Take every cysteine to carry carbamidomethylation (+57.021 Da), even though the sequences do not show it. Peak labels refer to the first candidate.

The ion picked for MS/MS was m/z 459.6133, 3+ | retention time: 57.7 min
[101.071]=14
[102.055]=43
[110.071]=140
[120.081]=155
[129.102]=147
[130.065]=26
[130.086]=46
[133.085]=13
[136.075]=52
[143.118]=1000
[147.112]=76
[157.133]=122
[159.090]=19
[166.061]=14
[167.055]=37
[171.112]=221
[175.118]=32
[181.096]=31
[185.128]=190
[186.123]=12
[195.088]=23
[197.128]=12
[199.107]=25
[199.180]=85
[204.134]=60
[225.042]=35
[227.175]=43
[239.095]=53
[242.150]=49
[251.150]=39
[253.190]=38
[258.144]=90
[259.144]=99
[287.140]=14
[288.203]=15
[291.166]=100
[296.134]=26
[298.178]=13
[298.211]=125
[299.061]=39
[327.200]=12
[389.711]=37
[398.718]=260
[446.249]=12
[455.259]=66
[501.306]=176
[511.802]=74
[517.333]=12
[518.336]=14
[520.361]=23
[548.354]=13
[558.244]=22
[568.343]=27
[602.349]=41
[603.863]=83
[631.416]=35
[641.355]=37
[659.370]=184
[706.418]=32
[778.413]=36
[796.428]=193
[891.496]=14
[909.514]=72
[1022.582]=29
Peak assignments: y1 +K (147.112), y2 +G (204.134), y3 +S (291.166), y5 +PL (501.306), y6 +T (602.349), y7 +G (659.370), y8 +H (796.428), y8++ (398.718), y9 +I (909.514), y9++ (455.259), y10++ +I (511.802), y11++ +I (568.343), y12++ +A (603.863), b2 +GI (171.112), b3 +A (242.150), y1-H2O (129.102), y1-NH3 (130.086), y2-H2O (186.123), y7-H2O (641.355), y8-H2O (778.413), y8-H2O++ (389.711), y9-H2O (891.496), a2 (143.118), int. IA-CO (157.133), int. TP-H2O (181.096), int. IA (185.128), int. HG (195.088), int. TP (199.107), int. II-CO (199.180), int. II (227.175), int. IH (251.150), int. LSG (258.144), int. HGT (296.134), int. IAI (298.211), immonium H (110.071)
First choice: GIAIIIHGTPLSGK - 99%
Mass error: -0.5 ppm; Intensity explained: 81%; Bond coverage: 11 of 13; Species: Homo sapiens; Order not shown by the fragments: G1-I2, P10-L11

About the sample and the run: Sample species: Homo sapiens. Sample details: material: ejaculated spermatozoa. The peptides result from digestion with trypsin. MS2 fragmentation method: HCD.